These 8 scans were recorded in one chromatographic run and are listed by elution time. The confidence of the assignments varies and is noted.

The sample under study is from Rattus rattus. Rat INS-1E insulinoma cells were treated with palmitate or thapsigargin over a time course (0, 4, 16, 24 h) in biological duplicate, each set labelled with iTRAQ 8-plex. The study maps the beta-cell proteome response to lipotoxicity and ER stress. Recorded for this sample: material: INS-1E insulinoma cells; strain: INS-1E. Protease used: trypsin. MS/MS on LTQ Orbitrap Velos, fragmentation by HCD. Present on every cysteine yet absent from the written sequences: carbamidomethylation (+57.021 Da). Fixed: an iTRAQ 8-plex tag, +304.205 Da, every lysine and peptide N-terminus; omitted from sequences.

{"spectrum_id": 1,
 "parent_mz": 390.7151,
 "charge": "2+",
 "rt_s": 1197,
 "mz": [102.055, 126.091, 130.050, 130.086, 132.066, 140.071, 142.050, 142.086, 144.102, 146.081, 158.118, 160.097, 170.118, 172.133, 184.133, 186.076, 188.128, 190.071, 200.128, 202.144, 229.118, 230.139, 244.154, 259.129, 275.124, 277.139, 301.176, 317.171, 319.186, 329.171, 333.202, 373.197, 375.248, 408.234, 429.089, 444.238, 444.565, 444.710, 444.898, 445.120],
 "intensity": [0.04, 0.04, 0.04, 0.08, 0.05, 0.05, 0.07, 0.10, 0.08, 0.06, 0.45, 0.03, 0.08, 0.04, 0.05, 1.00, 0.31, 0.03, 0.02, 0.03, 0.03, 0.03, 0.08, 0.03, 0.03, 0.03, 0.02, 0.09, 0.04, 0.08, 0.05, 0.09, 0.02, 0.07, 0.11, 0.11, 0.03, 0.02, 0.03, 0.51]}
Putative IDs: no reliable match

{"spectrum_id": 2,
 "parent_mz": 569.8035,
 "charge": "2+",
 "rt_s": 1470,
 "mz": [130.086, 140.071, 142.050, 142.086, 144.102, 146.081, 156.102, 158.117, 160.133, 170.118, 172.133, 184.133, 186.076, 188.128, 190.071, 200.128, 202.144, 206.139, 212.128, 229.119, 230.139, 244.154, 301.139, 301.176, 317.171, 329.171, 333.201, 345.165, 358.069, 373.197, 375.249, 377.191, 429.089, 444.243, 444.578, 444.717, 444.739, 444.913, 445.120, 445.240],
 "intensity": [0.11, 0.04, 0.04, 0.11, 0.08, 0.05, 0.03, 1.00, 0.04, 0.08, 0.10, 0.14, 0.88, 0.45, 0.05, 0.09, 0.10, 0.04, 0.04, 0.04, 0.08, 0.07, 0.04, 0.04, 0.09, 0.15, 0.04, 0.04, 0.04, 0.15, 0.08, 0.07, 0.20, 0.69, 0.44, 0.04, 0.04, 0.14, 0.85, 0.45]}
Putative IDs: no peptide assigned

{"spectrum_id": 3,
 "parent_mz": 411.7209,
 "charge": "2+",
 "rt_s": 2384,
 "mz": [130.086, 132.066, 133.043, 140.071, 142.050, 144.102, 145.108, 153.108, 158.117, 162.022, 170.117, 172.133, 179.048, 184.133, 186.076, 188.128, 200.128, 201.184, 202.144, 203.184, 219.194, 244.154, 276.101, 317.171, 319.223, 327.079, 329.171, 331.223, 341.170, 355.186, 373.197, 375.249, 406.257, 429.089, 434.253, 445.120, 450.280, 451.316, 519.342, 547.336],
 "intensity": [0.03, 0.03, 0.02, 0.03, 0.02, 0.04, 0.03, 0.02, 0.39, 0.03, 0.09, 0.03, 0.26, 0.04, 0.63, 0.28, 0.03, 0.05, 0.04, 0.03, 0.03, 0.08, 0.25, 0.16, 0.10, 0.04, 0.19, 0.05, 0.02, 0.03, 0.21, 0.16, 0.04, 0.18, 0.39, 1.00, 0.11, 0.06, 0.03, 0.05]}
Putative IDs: not identified

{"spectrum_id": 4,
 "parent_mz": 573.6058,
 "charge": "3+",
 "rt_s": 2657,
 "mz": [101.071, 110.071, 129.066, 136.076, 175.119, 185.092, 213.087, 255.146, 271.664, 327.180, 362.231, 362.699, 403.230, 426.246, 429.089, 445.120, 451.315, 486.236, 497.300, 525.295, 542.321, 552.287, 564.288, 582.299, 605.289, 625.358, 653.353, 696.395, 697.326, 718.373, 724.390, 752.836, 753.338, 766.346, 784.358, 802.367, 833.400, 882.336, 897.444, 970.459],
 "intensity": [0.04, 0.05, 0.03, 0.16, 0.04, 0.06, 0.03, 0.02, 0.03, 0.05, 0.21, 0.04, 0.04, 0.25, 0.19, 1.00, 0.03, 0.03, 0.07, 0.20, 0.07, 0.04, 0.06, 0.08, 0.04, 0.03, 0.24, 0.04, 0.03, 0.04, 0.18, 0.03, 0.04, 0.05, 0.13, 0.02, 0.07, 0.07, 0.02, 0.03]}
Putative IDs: unassigned

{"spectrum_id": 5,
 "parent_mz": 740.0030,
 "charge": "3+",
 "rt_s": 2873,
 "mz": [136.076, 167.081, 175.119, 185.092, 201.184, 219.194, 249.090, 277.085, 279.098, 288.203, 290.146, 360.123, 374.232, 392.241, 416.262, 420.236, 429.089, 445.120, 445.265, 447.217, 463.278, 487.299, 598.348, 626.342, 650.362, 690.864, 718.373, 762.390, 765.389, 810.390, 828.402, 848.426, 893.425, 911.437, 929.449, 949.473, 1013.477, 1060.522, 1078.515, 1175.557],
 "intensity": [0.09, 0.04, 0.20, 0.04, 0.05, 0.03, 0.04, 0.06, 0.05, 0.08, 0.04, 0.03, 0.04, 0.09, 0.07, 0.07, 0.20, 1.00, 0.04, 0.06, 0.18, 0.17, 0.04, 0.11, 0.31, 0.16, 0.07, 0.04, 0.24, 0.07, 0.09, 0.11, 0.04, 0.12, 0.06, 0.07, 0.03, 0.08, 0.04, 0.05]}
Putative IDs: unidentified

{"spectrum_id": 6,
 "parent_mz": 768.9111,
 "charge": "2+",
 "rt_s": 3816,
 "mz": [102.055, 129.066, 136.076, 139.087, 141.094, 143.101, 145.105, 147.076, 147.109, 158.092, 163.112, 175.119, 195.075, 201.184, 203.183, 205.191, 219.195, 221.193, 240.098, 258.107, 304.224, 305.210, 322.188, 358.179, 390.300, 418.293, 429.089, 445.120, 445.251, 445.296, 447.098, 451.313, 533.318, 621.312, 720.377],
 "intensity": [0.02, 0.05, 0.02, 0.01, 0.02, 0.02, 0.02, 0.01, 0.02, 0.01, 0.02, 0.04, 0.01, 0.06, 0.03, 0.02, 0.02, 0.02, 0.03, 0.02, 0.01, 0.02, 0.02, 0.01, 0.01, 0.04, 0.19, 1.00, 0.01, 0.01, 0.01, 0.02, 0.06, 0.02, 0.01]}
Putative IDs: unknown

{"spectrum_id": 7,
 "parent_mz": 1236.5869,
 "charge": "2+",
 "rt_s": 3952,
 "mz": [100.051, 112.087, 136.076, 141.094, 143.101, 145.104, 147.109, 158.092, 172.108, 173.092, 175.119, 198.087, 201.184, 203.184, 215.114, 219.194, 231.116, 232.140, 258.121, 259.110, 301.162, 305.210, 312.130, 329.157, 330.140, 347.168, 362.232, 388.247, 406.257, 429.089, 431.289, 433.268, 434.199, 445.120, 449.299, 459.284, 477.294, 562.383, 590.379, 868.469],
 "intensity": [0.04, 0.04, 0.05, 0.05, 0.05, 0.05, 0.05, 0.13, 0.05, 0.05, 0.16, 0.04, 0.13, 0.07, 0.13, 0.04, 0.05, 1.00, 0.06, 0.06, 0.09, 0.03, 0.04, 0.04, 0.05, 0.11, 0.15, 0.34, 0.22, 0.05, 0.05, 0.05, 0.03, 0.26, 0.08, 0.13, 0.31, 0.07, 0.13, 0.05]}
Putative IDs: none found

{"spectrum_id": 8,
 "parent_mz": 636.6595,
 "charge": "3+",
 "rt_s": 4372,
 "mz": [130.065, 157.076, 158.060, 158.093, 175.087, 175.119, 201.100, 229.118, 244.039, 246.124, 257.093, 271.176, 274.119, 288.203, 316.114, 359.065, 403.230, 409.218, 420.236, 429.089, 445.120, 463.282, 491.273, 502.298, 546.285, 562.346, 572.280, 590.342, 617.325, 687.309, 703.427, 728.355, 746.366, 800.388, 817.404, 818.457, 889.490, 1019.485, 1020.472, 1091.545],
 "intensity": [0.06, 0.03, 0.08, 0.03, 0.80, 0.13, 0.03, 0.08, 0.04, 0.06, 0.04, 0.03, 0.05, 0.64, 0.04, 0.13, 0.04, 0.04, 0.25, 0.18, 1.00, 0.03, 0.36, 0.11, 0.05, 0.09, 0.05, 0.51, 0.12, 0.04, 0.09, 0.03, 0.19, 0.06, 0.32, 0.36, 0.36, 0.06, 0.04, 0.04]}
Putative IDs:
- DAIVNCLDEDRQR (low)
Annotated peaks:
  158.093 y1-NH3
  175.119 y1
  420.236 b1
  463.282 a2
  491.273 b2
  703.427 b4
  800.388 y6-H2O